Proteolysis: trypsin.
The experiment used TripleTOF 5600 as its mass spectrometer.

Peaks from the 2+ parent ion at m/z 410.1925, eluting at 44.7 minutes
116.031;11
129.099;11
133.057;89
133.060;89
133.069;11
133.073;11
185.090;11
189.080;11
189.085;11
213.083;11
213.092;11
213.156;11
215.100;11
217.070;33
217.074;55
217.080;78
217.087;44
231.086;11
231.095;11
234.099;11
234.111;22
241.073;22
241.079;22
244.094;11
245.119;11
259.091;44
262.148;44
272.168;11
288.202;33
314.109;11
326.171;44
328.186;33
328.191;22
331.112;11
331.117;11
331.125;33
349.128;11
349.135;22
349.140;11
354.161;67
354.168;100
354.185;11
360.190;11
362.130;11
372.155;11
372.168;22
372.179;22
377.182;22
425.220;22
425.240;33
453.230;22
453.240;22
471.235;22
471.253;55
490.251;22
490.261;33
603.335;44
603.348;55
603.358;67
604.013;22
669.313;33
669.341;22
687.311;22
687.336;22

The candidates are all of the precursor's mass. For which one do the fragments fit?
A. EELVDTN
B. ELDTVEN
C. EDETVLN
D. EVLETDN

Chosen: A (EELVDTN). The number of matched b and y ions is 7 for A, 2 for B, 2 for C and 4 for D.

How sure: 0.95
Annotated peaks: y1 = 133.060 | y2-NH3 = 217.080 | a2 = 231.095 | y2 = 234.111 | b2-H2O = 241.079 | b2 = 259.091 | LVD internal = 328.186 | y3-H2O = 331.125 | y3 = 349.135 | b3-H2O = 354.168 | b3 = 372.179 | b4-H2O = 453.230 | b4 = 471.253 | b6-H2O = 669.313 | b6 = 687.311